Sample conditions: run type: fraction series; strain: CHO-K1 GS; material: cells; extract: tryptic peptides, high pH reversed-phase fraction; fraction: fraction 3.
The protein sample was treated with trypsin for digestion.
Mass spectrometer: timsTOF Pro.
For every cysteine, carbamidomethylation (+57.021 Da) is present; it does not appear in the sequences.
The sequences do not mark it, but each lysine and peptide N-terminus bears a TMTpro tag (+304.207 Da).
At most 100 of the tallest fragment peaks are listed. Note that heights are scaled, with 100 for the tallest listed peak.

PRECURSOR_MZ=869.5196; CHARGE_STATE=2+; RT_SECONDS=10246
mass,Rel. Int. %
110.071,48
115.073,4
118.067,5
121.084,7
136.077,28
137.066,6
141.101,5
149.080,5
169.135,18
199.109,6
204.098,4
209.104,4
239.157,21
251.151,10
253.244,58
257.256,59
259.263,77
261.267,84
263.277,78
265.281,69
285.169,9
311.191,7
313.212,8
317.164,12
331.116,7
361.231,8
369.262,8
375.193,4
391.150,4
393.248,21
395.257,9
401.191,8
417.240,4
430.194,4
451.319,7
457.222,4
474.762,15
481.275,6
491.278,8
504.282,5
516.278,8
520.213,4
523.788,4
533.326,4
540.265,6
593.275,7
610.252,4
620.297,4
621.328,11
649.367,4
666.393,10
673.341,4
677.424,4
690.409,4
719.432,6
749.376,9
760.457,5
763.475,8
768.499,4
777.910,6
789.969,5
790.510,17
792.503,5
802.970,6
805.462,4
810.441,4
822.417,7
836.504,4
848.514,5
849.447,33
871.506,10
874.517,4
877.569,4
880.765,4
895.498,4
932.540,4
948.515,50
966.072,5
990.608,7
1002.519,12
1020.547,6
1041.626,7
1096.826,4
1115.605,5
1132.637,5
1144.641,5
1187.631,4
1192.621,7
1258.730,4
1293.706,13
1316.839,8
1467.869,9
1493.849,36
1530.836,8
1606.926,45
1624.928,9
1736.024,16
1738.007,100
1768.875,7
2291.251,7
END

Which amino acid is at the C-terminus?
L/I, leucine or isoleucine.

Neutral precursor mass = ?
Evaluating 2 × (m/z − 1.00728) gives 1737.025 Da.

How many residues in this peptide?
The peptide is 13 residues long.

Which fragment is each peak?
  790.510 y7
  491.278 b2
  849.447 b5
  948.515 b6
  1144.641 b8
  1493.849 b11
  1606.926 b12
  110.071 imm H

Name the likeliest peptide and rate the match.
GEMQVVPVLVHLL
Estimated probability: 90%

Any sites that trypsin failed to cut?
No missed sites.